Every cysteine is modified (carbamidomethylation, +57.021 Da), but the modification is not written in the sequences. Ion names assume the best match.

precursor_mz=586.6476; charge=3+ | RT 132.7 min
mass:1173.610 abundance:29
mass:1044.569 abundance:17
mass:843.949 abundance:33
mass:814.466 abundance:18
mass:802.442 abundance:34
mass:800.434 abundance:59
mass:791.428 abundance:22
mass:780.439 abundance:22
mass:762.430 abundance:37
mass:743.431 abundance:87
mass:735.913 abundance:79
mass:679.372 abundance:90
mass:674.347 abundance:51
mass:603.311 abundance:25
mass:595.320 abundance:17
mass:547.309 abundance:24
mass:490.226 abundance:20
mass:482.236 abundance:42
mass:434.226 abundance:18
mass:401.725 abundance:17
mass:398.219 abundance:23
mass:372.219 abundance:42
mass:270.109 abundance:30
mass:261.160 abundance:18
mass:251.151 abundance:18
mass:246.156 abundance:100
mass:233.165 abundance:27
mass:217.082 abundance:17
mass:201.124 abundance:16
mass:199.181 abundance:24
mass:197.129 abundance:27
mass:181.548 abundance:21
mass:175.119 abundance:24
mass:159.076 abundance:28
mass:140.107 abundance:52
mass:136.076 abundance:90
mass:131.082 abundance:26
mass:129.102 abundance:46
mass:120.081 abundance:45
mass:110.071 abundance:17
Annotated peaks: y1+ 175.119, y2+ 246.156, y4+ 490.226, y5+ 603.311, y6+ 674.347, y7+ 802.442, y7++ 401.725, y9+ 1044.569, y10+ 1173.610, y11++ 679.372, y12++ 735.913, y13++ 800.434, y14++ 843.949, b2+ 159.076, y13-H2O++ 791.428, b3-H2O+ 270.109, a2+ 131.082, int SE 217.082
Rank 1: ASELK[Propionyl]EEIKALEDAR
Match probability: 90%
Elemental formula: C75H128N20O28 | Theoretical neutral mass: 1756.9207 Da | Precursor mass error: +0.2 ppm | Matched intensity: 49% | Backbone bonds with an ion: 12 of 14 | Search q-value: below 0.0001 | Organism: Homo sapiens | Observed mass: 1756.921 Da

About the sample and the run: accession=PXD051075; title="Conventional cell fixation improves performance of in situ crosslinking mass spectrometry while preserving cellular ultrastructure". Species listed for the study: Escherichia coli and Homo sapiens. Sample conditions: strain: A549; material: cells; treatment: no fixation; dose: 1 mM labeling reagent; time: 30 min labeling; medium: Ham's F-12K with 10% FBS. Cleavage enzyme: trypsin. Note that the data were acquired on Orbitrap Eclipse with HCD fragmentation.